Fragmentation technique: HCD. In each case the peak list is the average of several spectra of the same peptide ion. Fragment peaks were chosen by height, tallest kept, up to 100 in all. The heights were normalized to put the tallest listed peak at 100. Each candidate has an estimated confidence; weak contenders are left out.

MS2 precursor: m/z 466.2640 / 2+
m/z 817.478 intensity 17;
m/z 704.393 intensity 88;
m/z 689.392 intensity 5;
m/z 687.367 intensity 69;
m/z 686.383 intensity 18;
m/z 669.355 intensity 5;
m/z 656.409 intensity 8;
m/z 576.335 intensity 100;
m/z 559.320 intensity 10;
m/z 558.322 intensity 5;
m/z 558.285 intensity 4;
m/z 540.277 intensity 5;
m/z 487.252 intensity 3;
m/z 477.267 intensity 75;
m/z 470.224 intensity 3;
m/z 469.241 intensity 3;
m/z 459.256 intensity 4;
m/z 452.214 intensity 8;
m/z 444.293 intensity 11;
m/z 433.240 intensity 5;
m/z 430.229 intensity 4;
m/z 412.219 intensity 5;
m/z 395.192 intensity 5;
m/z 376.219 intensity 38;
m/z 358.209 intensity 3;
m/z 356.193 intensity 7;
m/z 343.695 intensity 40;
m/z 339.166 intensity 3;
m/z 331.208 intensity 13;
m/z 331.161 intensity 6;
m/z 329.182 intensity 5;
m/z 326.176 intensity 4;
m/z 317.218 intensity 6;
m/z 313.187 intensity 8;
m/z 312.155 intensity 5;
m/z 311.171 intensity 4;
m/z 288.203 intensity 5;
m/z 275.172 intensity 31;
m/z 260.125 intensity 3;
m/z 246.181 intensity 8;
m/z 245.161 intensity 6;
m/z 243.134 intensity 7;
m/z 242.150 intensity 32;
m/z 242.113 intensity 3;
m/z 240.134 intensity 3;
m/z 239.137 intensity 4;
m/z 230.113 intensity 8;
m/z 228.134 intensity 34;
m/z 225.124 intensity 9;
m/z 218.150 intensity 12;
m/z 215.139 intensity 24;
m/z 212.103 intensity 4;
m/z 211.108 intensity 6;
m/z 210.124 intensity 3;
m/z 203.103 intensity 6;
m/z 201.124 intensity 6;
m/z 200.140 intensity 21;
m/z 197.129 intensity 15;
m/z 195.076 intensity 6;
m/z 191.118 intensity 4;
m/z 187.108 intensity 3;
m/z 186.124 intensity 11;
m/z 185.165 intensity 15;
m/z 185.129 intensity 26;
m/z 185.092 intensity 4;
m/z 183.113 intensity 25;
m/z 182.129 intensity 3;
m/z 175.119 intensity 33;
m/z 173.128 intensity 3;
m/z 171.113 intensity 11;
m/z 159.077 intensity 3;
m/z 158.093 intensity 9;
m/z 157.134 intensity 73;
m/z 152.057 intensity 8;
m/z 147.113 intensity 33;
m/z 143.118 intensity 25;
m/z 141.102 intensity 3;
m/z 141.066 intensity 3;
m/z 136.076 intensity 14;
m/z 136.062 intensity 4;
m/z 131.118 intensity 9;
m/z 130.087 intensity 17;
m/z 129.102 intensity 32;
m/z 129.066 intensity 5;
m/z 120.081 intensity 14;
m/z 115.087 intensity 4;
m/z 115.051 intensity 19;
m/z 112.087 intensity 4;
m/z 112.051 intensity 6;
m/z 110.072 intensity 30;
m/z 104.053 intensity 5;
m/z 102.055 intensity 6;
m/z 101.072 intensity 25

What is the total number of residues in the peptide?
9 residues.

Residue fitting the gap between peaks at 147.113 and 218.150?
The gap amounts to 71.037; the matching residue is alanine (A) at residue mass 71.037.

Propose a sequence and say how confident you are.
(carb)-AIQVTTGAK - 99%

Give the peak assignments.
576.335,y6
704.393,y7
477.267,y5
687.367,y7-NH3
343.695,y7-H2O^2
376.219,y4
228.134,b2
147.113,y1
129.102,y1-H2O
242.150,int(IQ)
275.172,y3
101.072,immonium Q
200.140,a2
115.051,b1
686.383,y7-H2O
130.087,y1-NH3
817.478,y8
218.150,y2
230.113,int(TGA)
356.193,b3
201.124,y2-NH3
331.161,int(TTGA)
203.103,int(TT)
129.066,int(GA)
558.322,y6-H2O
329.182,int(QVT)
459.256,y5-H2O
311.171,int(QVT-H2O)
185.092,int(TT-H2O)
430.229,int(QVTT)
212.103,int(TGA-H2O)
239.137,y5^2
159.077,int(TG)
141.066,int(TG-H2O)
339.166,b3-NH3
358.209,y4-H2O
242.113,int(TTG-H2O)
260.125,int(TTG)
210.124,b2-H2O

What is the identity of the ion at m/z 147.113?
The ion at m/z 147.113 is y1, corresponding to the last residue (K), charge 1+.

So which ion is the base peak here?
The identity of the m/z 576.335 peak is y6: the last 6 residues (VTTGAK), charge 1+.